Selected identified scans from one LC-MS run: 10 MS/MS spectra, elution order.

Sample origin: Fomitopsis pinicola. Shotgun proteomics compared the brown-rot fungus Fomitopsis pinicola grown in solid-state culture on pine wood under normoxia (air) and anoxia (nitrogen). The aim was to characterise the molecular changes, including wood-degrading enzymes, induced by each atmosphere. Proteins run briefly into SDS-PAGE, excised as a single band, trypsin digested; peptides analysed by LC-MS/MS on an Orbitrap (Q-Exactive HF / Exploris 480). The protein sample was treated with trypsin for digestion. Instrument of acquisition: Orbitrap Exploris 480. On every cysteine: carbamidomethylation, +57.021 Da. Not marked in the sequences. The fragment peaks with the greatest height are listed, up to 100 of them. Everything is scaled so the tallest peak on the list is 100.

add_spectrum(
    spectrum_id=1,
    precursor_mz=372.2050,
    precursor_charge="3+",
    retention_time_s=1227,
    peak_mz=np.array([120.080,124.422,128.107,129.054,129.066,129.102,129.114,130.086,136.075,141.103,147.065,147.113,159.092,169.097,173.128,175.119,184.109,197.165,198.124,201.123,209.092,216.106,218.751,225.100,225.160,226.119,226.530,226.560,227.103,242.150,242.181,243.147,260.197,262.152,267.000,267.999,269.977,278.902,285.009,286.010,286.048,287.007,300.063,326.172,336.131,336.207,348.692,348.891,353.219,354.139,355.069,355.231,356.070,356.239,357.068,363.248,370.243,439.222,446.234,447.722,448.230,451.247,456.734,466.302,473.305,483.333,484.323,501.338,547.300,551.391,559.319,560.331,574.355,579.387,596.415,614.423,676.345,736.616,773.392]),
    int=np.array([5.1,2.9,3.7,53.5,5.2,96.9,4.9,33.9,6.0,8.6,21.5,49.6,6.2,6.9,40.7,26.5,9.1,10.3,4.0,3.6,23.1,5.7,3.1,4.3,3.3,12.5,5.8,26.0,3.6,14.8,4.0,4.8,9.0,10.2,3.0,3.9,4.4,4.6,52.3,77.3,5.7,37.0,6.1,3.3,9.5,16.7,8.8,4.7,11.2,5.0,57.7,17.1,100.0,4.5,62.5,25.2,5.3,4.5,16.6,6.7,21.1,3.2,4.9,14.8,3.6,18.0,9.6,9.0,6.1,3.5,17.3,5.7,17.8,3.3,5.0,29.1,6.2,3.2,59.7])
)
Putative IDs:
* VNKPEVWSR [high, 90%]
Backbone bonds with an ion: 7 of 8
Order not fixed by the main ion series: V1-N2
Ion assignments: 175.119 [y1 +R] | 262.152 [y2 +S] | 448.230 [y3 +W] | 547.300 [y4 +V] | 676.345 [y5 +E] | 773.392 [y6 +P] | 451.247 [y7++ +K] | 216.106 [y3-NH3++] | 129.114 [R immonium] | 159.092 [W immonium]

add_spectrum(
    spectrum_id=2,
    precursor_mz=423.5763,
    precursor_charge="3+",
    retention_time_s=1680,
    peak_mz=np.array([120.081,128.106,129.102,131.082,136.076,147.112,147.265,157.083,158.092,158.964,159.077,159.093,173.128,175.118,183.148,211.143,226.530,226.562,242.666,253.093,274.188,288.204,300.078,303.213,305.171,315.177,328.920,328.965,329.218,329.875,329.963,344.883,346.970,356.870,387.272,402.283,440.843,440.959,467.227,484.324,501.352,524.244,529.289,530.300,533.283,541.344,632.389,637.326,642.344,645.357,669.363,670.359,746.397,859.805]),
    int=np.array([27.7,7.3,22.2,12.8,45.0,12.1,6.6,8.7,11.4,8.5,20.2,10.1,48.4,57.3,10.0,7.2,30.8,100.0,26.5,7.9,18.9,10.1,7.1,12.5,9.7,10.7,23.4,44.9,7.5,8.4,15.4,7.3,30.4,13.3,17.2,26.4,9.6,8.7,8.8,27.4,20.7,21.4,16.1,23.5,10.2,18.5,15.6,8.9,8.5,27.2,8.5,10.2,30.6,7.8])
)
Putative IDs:
* SLHDAIMVVKR [very high, 99%]
Backbone bonds with an ion: 7 of 10
Order not fixed by the main ion series: S1-L2, H3-A5
Ion assignments: 175.118 [y1 +R] | 303.213 [y2 +K] | 402.283 [y3 +V] | 501.352 [y4 +V] | 632.389 [y5 +M] | 356.870 [y9+++] | 524.244 [b5] | 637.326 [b6 +I] | 158.092 [y1-NH3] | 484.324 [y4-NH3] | 242.666 [y4-NH3++] | 173.128 [a2]

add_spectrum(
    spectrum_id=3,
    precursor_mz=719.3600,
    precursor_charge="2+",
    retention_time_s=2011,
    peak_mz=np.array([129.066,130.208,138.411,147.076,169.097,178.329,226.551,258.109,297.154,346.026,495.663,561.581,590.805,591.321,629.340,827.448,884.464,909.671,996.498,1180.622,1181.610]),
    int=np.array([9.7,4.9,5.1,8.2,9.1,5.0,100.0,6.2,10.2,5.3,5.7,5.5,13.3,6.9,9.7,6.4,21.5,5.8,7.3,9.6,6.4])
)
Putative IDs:
* EQPAQGPTPAGWAK [high, 90%]
Backbone bonds with an ion: 4 of 13
Order not fixed by the main ion series: E1-Q2, P3-Q5, P7-T8, P9-K14
Ion assignments: 629.340 [y6] | 827.448 [y8 +PT] | 884.464 [y9 +G] | 1180.622 [y12 +PAQ] | 590.805 [y12++] | 258.109 [b2 +EQ] | 297.154 [internal QPA]

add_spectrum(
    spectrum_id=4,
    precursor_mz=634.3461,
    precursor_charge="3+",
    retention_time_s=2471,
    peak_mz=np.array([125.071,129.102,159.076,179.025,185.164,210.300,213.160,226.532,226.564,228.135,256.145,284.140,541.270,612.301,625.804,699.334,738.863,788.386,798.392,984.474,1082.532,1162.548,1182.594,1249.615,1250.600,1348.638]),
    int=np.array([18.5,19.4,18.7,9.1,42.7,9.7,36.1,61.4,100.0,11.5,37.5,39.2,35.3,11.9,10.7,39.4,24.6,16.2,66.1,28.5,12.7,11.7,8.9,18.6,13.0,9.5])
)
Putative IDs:
* VLIVGAVSSGEEKQVEEK [high, 90%]
Backbone bonds with an ion: 6 of 17
Order not fixed by the main ion series: V1-L2, G5-A6, S9-K18
Ion assignments: 1162.548 [y10] | 1249.615 [y11 +S] | 1348.638 [y12 +V] | 738.863 [y14++ +GA] | 788.386 [y15++ +V] | 213.160 [b2 +VL] | 129.102 [y1-H2O] | 185.164 [a2] | 228.135 [internal VGA]

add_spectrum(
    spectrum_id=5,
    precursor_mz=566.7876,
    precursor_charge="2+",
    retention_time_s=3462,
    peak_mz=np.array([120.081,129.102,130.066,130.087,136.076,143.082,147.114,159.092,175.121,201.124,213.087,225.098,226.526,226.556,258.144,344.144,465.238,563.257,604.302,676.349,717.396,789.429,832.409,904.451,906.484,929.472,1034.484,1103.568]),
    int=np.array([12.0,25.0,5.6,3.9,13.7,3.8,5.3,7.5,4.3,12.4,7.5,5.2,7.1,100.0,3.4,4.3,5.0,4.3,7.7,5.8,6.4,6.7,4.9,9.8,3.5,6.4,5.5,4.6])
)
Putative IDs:
* VEDLLEQMR [very high, 99%]
Backbone bonds with an ion: 5 of 8
Order not fixed by the main ion series: V1-E2, E6-M8
Ion assignments: 175.121 [y1 +R] | 563.257 [y4 +EQM] | 676.349 [y5 +L] | 789.429 [y6 +L] | 904.451 [y7 +D] | 344.144 [b3 +VED] | 201.124 [a2]

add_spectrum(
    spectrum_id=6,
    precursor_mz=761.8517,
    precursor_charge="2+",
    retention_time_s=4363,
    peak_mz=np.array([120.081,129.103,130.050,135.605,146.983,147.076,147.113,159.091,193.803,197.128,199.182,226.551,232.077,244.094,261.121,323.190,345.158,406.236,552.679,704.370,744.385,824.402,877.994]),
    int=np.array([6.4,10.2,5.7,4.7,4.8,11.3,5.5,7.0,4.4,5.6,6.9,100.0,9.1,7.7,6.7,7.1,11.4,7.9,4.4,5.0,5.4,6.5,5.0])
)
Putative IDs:
* CALWQSISSQTNQ [high, 90%]
Backbone bonds with an ion: 4 of 12
Order not fixed by the main ion series: C1-A2, W4-T11
Ion assignments: 147.076 [y1 +Q] | 261.121 [y2 +N] | 232.077 [b2 +CA] | 345.158 [b3 +L] | 130.050 [y1-NH3] | 244.094 [y2-NH3] | 159.091 [W immonium]

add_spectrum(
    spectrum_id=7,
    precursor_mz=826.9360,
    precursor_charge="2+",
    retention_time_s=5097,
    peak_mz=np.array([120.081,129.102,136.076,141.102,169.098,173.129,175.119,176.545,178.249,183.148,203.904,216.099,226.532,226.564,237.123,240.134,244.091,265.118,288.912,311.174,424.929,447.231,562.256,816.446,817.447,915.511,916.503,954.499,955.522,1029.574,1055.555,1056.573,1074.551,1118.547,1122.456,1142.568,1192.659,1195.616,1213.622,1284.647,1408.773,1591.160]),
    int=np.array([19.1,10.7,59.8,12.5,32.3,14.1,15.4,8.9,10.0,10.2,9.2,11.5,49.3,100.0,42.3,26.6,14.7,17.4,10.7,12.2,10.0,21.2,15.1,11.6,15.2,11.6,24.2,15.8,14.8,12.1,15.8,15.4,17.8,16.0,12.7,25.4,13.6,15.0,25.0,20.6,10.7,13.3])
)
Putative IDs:
* SIPAAASTFAAFELTR [high, 90%]
Backbone bonds with an ion: 6 of 15
Order not fixed by the main ion series: S1-A4, F9-T15
Ion assignments: 175.119 [y1 +R] | 954.499 [y8] | 1055.555 [y9 +T] | 1142.568 [y10 +S] | 1213.622 [y11 +A] | 1284.647 [y12 +A] | 1195.616 [y11-H2O] | 173.129 [a2] | 120.081 [F immonium]

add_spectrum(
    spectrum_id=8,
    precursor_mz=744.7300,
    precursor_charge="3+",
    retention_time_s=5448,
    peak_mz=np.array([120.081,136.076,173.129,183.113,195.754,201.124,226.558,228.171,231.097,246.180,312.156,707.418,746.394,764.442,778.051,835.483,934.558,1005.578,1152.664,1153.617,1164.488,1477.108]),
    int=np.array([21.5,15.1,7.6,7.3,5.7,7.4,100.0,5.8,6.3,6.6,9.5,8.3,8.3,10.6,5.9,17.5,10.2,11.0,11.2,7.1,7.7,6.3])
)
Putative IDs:
* VTEYMLTEIFAVAGPVQHVK [high, 90%]
Backbone bonds with an ion: 8 of 19
Order not fixed by the main ion series: V1-T2, E3-I9, P15-H18, V19-K20
Ion assignments: 246.180 [y2 +VK] | 707.418 [y6] | 764.442 [y7 +G] | 835.483 [y8 +A] | 934.558 [y9 +V] | 1005.578 [y10 +A] | 1152.664 [y11 +F] | 201.124 [b2 +VT] | 228.171 [y2-H2O] | 183.113 [b2-H2O] | 312.156 [b3-H2O] | 173.129 [a2] | 231.097 [internal TE] | 120.081 [F immonium] | 136.076 [Y immonium]

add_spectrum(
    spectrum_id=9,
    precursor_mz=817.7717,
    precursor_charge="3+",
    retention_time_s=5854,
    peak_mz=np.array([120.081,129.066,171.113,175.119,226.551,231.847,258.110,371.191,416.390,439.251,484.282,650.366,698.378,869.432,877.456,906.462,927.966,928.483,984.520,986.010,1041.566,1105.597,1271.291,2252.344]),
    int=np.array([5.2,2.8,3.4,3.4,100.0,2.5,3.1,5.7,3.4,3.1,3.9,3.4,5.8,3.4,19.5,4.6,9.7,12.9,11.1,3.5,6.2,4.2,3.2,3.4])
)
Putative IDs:
* LGAELLTPFGREQLFELGTGFR [high, 90%]
Backbone bonds with an ion: 8 of 21
Order not fixed by the main ion series: L1-G2, P8-E16, L17-F21
Ion assignments: 175.119 [y1 +R] | 650.366 [y6] | 877.456 [y15++] | 927.966 [y16++ +T] | 984.520 [y17++ +L] | 1105.597 [y19++ +EL] | 171.113 [b2 +LG] | 371.191 [b4 +AE] | 484.282 [b5 +L] | 698.378 [b13-NH3++] | 258.110 [internal GAE] | 120.081 [F immonium]

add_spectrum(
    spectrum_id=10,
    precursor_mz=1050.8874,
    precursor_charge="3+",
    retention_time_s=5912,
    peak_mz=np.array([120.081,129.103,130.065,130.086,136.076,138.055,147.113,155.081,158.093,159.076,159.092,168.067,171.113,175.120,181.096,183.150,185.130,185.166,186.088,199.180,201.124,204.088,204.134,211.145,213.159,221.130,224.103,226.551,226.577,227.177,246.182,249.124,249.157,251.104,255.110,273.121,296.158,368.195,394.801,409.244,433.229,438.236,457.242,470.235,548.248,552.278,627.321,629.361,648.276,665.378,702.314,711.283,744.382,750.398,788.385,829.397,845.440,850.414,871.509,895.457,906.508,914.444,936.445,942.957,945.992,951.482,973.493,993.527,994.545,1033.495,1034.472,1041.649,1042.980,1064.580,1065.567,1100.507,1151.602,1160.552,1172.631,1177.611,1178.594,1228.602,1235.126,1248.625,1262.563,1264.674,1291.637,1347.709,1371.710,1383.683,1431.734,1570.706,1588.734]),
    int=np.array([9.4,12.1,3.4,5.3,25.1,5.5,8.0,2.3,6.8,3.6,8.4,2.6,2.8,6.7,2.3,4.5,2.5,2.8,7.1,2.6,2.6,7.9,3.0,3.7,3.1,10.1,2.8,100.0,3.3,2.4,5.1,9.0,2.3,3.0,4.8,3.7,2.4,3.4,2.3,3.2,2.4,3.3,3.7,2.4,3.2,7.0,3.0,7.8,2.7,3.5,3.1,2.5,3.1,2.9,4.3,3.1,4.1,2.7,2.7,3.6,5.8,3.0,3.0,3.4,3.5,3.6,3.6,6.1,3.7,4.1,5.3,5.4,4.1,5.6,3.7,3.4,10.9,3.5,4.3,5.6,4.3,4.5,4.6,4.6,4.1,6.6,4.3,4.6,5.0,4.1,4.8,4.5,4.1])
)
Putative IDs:
* NASIALLYEDAVRNEGAVISASGALINFSGK [high, 90%]
Backbone bonds with an ion: 13 of 30
Order not fixed by the main ion series: N1-A2, I4-A5, L6-V12, R13-V18, G23-I26, F28-S29
Ion assignments: 147.113 [y1 +K] | 204.134 [y2 +G] | 438.236 [y4 +FS] | 552.278 [y5 +N] | 906.508 [y9] | 993.527 [y10 +S] | 1064.580 [y11 +A] | 1151.602 [y12 +S] | 1264.674 [y13 +I] | 945.992 [y19++] | 1347.709 [y26++] | 186.088 [b2 +NA] | 273.121 [b3 +S] | 457.242 [b5 +IA] | 129.103 [y1-H2O] | 130.086 [y1-NH3] | 255.110 [b3-H2O] | 368.195 [b4-H2O] | 850.414 [b16-NH3++] | 1178.594 [b24-NH3++] | 1235.126 [b25-NH3++] | 158.093 [a2] | 120.081 [F immonium] | 136.076 [Y immonium]